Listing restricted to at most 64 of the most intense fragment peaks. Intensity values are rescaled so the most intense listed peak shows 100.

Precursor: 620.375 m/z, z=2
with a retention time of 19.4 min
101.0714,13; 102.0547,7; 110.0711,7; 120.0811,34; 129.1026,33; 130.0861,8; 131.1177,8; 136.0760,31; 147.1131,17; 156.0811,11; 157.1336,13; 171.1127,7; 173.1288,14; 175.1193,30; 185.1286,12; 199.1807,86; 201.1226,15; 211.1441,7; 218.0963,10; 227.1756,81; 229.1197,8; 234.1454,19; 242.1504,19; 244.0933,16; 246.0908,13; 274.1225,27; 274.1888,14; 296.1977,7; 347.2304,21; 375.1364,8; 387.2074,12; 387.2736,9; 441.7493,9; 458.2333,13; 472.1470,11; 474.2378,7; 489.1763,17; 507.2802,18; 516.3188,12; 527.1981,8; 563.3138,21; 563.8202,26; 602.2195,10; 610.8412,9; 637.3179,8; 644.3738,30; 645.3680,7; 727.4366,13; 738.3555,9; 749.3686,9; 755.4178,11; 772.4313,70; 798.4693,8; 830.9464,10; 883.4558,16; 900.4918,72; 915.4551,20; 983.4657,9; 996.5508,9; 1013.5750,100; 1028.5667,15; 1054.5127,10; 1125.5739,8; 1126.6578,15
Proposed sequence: ILLQQQELVR
Match probability: 0.99
PTMs: none
Chemical formula: C55H98N16O16
Intensity explained: 46%
Cleavages seen: 9 of 9
Residues whose order the peaks leave open: none
Peak annotations:
* 175.12 = y1
* 274.19 = y2
* 387.27 = y3
* 516.32 = y4
* 644.37 = y5
* 772.43 = y6
* 900.49 = y7
* 1013.58 = y8
* 1126.66 = y9
* 227.18 = b2
* 996.55 = y8-NH3
* 199.18 = a2
* 242.15 = int. LQ
* 101.07 = immonium Q
* 102.05 = immonium E

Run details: Digestion of the proteins employed trypsin. Spectra from Q Exactive.